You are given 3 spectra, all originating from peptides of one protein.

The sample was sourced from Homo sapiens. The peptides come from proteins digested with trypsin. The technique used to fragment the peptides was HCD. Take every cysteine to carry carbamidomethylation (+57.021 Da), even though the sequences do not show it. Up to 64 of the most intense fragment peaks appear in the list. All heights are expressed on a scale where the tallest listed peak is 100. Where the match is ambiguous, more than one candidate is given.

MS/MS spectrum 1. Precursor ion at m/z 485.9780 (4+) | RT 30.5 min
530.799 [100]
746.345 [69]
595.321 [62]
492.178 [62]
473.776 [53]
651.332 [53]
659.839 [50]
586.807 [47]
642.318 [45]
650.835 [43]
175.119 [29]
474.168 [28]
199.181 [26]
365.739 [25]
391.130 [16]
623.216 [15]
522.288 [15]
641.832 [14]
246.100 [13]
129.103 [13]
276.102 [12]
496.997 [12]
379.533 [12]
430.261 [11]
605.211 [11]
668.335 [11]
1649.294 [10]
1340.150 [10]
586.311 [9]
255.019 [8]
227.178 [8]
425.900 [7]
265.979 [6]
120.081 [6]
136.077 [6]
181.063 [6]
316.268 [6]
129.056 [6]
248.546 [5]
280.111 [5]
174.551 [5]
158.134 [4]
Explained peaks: 175.12 (y1), 365.74 (y6²⁺), 430.26 (y7²⁺), 473.78 (y8²⁺), 530.80 (y9²⁺), 595.32 (y10²⁺), 659.84 (y11²⁺), 276.10 (b2), 391.13 (b3), 492.18 (b4), 623.22 (b5), 522.29 (y9-NH3²⁺), 586.31 (y10-H2O²⁺), 586.81 (y10-NH3²⁺), 650.84 (y11-H2O²⁺), 651.33 (y11-NH3²⁺), 474.17 (b4-H2O), 605.21 (b5-H2O)
Candidate sequences:
1) M(+15.99)QDTMEENSESALRKR - very strong, 99%

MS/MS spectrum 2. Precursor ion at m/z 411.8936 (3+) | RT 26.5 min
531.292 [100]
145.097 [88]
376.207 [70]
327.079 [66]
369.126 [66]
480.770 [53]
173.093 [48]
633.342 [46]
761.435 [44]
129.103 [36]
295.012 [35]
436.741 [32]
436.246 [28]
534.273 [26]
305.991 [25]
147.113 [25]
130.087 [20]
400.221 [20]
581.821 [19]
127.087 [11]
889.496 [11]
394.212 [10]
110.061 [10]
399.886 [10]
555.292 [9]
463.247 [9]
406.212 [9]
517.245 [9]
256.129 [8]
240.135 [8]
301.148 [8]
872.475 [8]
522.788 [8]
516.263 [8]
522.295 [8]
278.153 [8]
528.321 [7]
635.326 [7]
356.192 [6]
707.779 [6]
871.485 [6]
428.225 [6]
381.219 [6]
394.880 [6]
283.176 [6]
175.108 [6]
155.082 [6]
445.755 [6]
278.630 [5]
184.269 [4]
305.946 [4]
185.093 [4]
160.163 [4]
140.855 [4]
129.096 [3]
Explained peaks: 147.11 (y1), 278.15 (y2), 406.21 (y3), 534.27 (y4), 633.34 (y5), 761.44 (y6), 381.22 (y6²⁺), 889.50 (y7), 480.77 (y8²⁺), 531.29 (y9²⁺), 581.82 (y10²⁺), 173.09 (b2), 129.10 (y1-H2O), 130.09 (y1-NH3), 516.26 (y4-H2O), 517.25 (y4-NH3), 872.48 (y7-NH3), 436.74 (y7-NH3²⁺), 522.30 (y9-H2O²⁺), 522.79 (y9-NH3²⁺), 155.08 (b2-H2O), 256.13 (b3-H2O), 145.10 (a2), 356.19 (int(VQQ))
Candidate sequences:
1) ATTAQKVQQMK - very strong, 99%

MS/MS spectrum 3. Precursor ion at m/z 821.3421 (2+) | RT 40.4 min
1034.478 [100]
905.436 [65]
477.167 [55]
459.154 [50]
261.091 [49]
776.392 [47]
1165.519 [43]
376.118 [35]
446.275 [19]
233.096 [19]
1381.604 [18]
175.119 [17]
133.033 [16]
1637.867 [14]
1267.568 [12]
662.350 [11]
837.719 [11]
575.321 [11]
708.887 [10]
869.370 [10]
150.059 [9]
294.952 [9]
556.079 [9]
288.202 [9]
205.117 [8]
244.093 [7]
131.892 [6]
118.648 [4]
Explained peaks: 175.12 (y1), 288.20 (y2), 446.28 (y4), 575.32 (y5), 662.35 (y6), 776.39 (y7), 905.44 (y8), 1034.48 (y9), 1165.52 (y10), 1381.60 (y12), 261.09 (b2), 376.12 (b3), 477.17 (b4), 459.15 (b4-H2O), 233.10 (a2), 244.09 (int(EN))
Candidate sequences:
1) MQ(+0.98)DTMEENSESALR - very strong, 99%

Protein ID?
Tyrosine-protein phosphatase non-receptor type 2 (PTPN2, P17706).

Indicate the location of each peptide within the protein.
MQDTMEENSESALR (337-350), MQDTMEENSESALRKR (337-352), ATTAQKVQQMK (359-369).

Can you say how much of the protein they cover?
In residues: 27 of 415, or 7%.